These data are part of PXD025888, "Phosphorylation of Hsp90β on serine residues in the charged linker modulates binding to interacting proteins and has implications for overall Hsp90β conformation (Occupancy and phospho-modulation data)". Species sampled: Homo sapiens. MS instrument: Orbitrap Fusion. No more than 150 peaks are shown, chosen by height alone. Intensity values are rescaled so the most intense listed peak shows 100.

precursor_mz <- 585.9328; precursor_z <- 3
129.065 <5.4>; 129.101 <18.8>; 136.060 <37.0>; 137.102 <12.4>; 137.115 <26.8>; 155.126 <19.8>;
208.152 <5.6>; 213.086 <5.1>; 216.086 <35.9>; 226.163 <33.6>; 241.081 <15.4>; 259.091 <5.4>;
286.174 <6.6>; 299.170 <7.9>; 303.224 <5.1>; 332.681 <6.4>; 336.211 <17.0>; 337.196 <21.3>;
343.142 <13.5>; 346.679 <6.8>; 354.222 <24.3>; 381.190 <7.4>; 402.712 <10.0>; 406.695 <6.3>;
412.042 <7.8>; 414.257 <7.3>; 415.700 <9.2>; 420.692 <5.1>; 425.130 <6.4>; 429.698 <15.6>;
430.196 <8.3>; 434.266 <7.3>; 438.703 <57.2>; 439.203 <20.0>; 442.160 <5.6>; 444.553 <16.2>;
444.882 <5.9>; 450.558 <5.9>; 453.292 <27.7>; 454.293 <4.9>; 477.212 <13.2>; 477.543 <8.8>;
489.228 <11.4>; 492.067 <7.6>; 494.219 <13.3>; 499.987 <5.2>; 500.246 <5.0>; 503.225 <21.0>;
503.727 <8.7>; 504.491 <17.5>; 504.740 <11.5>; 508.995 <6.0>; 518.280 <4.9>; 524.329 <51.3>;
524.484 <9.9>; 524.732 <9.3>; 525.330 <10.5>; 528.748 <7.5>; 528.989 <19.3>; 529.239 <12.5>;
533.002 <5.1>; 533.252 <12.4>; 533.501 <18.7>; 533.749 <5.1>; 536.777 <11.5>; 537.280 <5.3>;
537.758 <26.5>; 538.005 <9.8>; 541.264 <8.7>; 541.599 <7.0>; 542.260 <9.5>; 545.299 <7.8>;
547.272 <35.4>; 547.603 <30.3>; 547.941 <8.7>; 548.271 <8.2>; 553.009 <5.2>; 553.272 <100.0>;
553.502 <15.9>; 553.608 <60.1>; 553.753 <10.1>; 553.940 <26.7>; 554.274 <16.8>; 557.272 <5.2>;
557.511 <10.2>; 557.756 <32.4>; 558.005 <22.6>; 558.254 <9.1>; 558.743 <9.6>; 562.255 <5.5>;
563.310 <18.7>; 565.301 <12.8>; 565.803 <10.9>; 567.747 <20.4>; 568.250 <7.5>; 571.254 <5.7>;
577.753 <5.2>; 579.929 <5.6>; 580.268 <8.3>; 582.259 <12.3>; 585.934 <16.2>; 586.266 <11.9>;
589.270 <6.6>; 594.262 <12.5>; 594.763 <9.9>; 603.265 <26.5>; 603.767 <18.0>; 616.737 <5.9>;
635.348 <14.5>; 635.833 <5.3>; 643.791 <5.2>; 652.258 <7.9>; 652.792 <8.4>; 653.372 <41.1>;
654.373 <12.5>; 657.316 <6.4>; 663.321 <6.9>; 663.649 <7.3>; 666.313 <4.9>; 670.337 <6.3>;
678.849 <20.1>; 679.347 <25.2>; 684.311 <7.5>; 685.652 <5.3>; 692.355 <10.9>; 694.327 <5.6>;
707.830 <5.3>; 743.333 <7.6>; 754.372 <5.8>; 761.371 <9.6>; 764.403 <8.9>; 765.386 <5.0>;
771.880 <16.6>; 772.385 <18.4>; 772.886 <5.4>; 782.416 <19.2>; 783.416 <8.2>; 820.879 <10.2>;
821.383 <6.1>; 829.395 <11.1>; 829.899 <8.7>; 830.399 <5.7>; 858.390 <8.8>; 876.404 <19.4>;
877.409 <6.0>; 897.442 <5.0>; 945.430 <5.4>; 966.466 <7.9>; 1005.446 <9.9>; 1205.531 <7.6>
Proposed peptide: R[Label:13C(6)15N(4)]K[Label:13C(6)15N(2)]MEES[Phospho]DEEAVQAK[Label:13C(6)15N(2)]
How sure: 99%
Elemental formula: C48[13C]18H113N12[15N]8O30PS | Theoretical neutral mass: 1754.7756 Da | Mass error: +0.5 ppm | Intensity explained: 47% | From protein: Lysine-specific demethylase 2A (KDM2A, Q9Y2K7) | Neutral mass: 1754.777 Da | Residues whose order the peaks leave open: R1-K2
Peak labels: 553.272 (parent-H3PO4³⁺) | 553.608 (parent-H3PO4³⁺ isotope) | 438.703 (b7-H3PO4²⁺) | 524.329 (y5) | 653.372 (y6) | 226.163 (y2) | 453.292 (y4) | 137.115 (y1-H2O) | 553.940 (parent-H3PO4³⁺ 2nd isotope) | 603.265 (b10-H3PO4²⁺) | 354.222 (y3) | 337.196 (y3-NH3) | 503.225 (b8-H3PO4²⁺) | 567.747 (b9-H3PO4²⁺) | 439.203 (b7-H3PO4²⁺ isotope) | 155.126 (y1) | 876.404 (b7-H3PO4) | 782.416 (y7) | 563.310 (b4) | 603.767 (b10-H3PO4²⁺ isotope) | 336.211 (y3-H2O) | 554.274 (parent-H3PO4³⁺ 3rd isotope) | 585.934 (parent³⁺) | 241.081 (int. EE-H2O) | 654.373 (y6 isotope) | 586.266 (parent³⁺ isotope) | 692.355 (b5) | 525.330 (y5 isotope) | 1005.446 (b8-H3PO4) | 761.371 (b6-H3PO4) | 764.403 (y7-H2O) | 503.727 (b8-H3PO4²⁺ isotope) | 652.792 (b11-H3PO4²⁺) | 580.268 (parent-H2O³⁺ isotope) | 783.416 (y7 isotope) | 299.170 (int. AVQ) | 652.258 (b10²⁺) | 966.466 (y9-H3PO4) | 545.299 (b4-H2O) | 1205.531 (b10-H3PO4) | 568.250 (b9-H3PO4²⁺ isotope) | 381.190 (b6-H3PO4²⁺) | 434.266 (b3) | 346.679 (b5²⁺) | 877.409 (b7-H3PO4 isotope) | 616.737 (b9²⁺) | 579.929 (parent-H2O³⁺) | 208.152 (y2-H2O) | 259.091 (int. EE) | 303.224 (b2) | 897.442 (y8) | 765.386 (y7-NH3) | 454.293 (y4 isotope)